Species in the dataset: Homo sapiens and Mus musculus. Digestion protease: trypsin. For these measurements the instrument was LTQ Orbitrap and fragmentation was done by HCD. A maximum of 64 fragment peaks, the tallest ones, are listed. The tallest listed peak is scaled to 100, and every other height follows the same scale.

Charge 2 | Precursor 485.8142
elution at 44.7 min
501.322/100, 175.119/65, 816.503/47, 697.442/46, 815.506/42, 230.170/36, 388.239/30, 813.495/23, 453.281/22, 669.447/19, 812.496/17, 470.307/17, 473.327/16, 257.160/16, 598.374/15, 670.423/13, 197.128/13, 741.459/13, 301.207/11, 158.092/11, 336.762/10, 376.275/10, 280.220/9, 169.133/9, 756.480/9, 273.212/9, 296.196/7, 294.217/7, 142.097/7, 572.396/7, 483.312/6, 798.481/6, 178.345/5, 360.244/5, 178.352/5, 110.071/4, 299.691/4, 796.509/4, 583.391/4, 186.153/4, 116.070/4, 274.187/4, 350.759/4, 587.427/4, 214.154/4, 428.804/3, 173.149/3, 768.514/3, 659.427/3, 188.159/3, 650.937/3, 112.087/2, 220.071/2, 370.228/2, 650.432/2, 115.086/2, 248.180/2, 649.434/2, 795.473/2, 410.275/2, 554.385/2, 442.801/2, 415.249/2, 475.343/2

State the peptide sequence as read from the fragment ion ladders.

With m/z 485.8142 and charge 2+, the precursor has a neutral mass of 969.614 Da.

y ladder, read from the C-terminal end, beginning with water plus a proton (19.018):
y1 175.119: +156.101 = R
y2 274.187: +99.068 = V
y4 470.307: +196.120 = possibly P + V (order not shown)
y5 583.391: +113.084 = L/I
y6 670.423: +87.032 = S
Delta mass, final y ion to intact peptide (MH+): 300.20 = A with the terminal +229.16

b ladder, starting at 1.007 for a proton, read from the N-terminus:
b1 301.207: +300.200 = A with the terminal +229.16
b2 388.239: +87.032 = S
b3 501.322: +113.083 = L/I
b4 598.374: +97.052 = P
b5 697.442: +99.068 = V
b6 796.509: +99.067 = V
Final b -> MH+ less water: 156.10 = R

Peptide matched to the spectrum: [TMT6plex]-ASLPVVR, computed mass 969.617 Da. The steps do not tell L from I, so the letters chosen there are not shown by the ladders.

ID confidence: 99%
Peak assignments:
imm. R-NH3: 112.087
y1-NH3: 158.092
int. PV-CO: 169.133
y1: 175.119
int. PV: 197.128
whole tag: 230.170
y2-NH3: 257.160
a1: 273.212
y2: 274.187
int. PVV: 296.196
b1: 301.207
a2: 360.244
b2-H2O: 370.228
b2: 388.239
y4-NH3: 453.281
y4: 470.307
a3: 473.327
b3-H2O: 483.312
b3: 501.322
y5: 583.391
b4: 598.374
a5: 669.447
y6: 670.423
b5: 697.442
a6: 768.514
b6: 796.509